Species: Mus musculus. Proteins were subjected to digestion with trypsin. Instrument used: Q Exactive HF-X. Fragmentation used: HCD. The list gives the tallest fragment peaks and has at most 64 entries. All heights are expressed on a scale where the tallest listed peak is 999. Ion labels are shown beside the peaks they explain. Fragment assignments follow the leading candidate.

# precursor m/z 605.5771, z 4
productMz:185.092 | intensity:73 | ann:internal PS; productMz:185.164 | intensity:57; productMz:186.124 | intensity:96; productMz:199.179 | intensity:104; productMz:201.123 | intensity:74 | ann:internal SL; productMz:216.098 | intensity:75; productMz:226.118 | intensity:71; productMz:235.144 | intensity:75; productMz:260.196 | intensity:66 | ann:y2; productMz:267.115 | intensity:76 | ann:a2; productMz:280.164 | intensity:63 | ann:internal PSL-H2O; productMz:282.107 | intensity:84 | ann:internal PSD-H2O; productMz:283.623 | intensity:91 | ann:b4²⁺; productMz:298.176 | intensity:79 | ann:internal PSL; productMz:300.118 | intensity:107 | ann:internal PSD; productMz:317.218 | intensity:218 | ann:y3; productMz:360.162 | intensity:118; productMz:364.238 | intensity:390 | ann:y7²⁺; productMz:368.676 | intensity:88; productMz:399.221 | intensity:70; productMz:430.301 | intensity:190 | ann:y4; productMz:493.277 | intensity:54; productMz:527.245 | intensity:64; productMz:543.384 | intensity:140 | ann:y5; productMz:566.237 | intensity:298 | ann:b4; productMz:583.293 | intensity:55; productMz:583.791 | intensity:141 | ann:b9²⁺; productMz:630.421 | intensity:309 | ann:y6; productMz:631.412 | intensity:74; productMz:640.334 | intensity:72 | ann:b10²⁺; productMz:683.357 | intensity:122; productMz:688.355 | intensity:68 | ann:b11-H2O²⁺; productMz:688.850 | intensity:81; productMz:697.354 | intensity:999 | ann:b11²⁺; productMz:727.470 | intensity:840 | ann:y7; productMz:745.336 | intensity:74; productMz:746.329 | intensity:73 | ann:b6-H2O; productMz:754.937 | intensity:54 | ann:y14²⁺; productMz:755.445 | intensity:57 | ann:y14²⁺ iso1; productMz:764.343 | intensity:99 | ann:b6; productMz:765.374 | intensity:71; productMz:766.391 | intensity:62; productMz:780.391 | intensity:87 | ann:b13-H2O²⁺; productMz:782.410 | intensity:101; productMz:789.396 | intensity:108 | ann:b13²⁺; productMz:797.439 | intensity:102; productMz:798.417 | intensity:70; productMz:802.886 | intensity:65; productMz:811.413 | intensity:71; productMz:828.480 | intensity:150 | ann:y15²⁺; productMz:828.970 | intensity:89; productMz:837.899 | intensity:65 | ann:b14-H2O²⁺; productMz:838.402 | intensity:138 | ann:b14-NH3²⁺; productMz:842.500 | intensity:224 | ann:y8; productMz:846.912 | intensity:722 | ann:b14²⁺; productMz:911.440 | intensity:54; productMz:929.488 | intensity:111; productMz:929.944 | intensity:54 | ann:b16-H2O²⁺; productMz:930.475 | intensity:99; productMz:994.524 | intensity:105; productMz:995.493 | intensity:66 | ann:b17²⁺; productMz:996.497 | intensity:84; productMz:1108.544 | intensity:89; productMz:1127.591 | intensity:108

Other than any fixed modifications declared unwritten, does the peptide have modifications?
None to report.

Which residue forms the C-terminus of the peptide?
Lysine [K].

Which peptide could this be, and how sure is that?
YMRDPTFVRLNPSDPSLIGLK (confidence 99%)

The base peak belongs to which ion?
m/z 697.354 is labelled b11²⁺, which refers to the first 11 residues (YMRDPTFVRLN), charge 2+.

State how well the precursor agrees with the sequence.
Referenced to the computed m/z of 605.5755, the error is +2.6 ppm.

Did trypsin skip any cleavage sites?
2 altogether: after R3 and R9.